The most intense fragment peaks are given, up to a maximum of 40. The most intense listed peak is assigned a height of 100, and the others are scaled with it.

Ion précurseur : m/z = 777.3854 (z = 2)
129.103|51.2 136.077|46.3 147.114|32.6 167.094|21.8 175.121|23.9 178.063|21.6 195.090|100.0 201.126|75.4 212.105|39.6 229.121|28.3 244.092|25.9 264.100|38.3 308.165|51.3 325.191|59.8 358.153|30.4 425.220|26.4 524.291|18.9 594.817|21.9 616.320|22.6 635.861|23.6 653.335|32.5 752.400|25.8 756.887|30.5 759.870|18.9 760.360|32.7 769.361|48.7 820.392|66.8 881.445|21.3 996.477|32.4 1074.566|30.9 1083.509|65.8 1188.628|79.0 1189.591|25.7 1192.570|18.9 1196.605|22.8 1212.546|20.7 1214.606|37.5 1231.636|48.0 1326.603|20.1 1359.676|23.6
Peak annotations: 147.114 y1; 769.361 y6; 1196.605 y10; 1359.676 y11; 195.090 b2; 358.153 b3; 129.103 y1-H2O; 167.094 a2; 136.077 immonium Y
Sequences that fit:
#1 GHYTQVVWADSYK: likely, 65%

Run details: Source species: Homo sapiens. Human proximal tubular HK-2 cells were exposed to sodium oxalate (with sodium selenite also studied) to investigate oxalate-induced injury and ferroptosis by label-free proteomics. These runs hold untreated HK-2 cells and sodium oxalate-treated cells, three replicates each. Sample conditions: strain: HK-2; material: cells. The peptides result from digestion with trypsin. Mass spectrometer: Q Exactive. Fragmentation method: HCD.